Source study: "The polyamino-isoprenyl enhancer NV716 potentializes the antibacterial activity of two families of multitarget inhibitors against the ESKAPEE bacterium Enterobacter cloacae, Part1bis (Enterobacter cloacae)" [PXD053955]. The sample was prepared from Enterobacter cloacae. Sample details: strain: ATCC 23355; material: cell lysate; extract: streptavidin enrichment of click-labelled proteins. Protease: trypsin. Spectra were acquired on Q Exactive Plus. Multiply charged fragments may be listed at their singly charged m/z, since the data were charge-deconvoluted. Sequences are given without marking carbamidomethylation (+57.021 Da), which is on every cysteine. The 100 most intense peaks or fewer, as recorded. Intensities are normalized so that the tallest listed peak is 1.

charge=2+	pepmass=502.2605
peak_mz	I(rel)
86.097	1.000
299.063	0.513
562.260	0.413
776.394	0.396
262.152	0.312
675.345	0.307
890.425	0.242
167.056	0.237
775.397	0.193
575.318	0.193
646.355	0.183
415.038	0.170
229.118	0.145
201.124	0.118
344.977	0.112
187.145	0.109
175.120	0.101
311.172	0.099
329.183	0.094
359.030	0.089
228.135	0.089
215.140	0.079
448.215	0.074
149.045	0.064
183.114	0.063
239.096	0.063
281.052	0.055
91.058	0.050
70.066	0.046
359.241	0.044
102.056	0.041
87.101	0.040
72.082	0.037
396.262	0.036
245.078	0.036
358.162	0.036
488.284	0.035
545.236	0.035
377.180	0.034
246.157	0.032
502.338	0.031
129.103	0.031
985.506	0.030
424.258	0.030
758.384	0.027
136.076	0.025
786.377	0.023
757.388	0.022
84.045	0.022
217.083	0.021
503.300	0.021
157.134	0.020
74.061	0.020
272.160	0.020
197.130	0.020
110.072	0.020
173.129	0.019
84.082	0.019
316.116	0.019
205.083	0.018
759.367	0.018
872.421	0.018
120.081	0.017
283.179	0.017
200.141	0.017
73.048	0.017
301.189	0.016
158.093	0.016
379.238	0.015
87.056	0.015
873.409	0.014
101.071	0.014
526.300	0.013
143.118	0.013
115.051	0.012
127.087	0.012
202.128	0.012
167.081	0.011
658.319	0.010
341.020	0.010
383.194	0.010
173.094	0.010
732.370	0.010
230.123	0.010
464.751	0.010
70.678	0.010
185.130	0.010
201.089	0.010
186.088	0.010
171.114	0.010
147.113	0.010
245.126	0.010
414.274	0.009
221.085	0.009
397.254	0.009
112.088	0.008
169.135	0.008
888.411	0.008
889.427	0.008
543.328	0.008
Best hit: GGLTLNADSR [firm]
Chemical formula: C40H70N14O16; Theoretical neutral mass: 1002.5094 Da; Precursor error: -3.0 ppm; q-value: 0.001; Neutral mass: 1002.506 Da; Stretches of unproven order: none
Peak annotations: y1 (175.12); y2 (262.15); y3 (377.18); y4 (448.22); y5 (562.26); y6 (675.35); y7 (776.39); b2 (115.05); b3 (228.14); b4 (329.18); y1-NH3 (158.09); y2-NH3 (245.13); y5-NH3 (545.24); y6-NH3 (658.32); y7-H2O (758.38); y7-NH3 (759.37); y9-H2O++ (464.75); b4-H2O (311.17); b5-H2O (424.26); a2 (87.06); a3 (200.14); a4 (301.19); int. GL-CO (143.12); int. GL (171.11); int. NA (186.09); int. LT-CO (187.15); int. LT-H2O (197.13); int. LT (215.14); int. GLT (272.16); immonium T (74.06); immonium L/I (86.10); immonium R-NH3 (112.09); immonium L/I 13C (87.10)